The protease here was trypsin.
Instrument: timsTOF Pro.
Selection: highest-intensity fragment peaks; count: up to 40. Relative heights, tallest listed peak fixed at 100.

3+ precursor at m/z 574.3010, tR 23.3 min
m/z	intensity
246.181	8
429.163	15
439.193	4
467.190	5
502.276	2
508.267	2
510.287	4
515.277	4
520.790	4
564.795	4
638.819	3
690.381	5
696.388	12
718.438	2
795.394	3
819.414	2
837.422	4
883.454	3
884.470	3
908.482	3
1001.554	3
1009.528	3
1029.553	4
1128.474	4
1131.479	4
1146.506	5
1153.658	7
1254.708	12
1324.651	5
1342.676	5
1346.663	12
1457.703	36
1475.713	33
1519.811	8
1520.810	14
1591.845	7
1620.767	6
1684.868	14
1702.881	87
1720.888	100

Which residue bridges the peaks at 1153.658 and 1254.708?
The spacing of 101.050 matches threonine (T), whose residue mass is 101.048.

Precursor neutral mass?
From (m/z − 1.00728) × 3 we get 1719.881 Da.

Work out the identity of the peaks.
246.181 [y2] | 429.163 [int. PTDD] | 439.193 [a4] | 467.190 [b4] | 515.277 [b9-H2O++] | 520.790 [y9++] | 696.388 [y12++] | 819.414 [b7-H2O] | 837.422 [b7] | 884.470 [y8] | 1029.553 [b9-H2O] | 1153.658 [y10] | 1254.708 [y11] | 1342.676 [b12-H2O] | 1457.703 [b13-H2O] | 1475.713 [b13] | 1520.810 [y13] | 1591.845 [y14] | 1720.888 [parent]

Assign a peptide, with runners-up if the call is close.
EAEHTIRPIPTDDVK
Conf.: 99%
Not ruled out: nothing close

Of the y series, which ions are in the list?
y2, y8, y9, y10, y11, y12, y13 and y14.

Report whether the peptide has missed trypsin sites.
It has none.

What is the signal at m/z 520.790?
The ion observed at m/z 520.790 is y9++. It represents the last 9 residues (RPIPTDDVK), charge 2+.